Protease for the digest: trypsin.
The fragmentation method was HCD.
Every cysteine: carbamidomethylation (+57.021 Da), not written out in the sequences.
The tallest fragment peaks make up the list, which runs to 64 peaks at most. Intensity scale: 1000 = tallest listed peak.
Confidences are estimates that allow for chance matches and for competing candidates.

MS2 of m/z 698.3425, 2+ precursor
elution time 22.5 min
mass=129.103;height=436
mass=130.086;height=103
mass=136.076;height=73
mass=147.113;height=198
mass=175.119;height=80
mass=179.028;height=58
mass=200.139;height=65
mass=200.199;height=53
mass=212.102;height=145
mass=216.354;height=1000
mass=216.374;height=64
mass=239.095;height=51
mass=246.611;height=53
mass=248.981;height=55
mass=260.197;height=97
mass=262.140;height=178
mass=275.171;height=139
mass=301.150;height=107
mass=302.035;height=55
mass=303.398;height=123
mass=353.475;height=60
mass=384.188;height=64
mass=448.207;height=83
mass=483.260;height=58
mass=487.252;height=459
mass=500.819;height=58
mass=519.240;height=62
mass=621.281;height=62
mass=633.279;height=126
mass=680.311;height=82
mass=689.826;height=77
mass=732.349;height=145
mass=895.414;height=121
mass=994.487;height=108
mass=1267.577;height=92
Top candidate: KGDTVYVNAGEDK
Probability: 0.99
Molecular formula: C59H94N16O23
Monoisotopic mass: 1394.6678 Da
Intensity explained: 42%
Bonds covered: 10 of 12
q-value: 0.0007
Order not shown by the fragments: G2-D3, G10-E11
Peaks accounted for: 147.113 = y1; 262.140 = y2; 448.207 = y4; 519.240 = y5; 633.279 = y6; 732.349 = y7; 895.414 = y8; 994.487 = y9; 1267.577 = y12; 301.150 = b3; 129.103 = y1-H2O; 130.086 = y1-NH3; 384.188 = b4-H2O; 483.260 = b5-H2O; 689.826 = prec-NH3++; 136.076 = immonium Y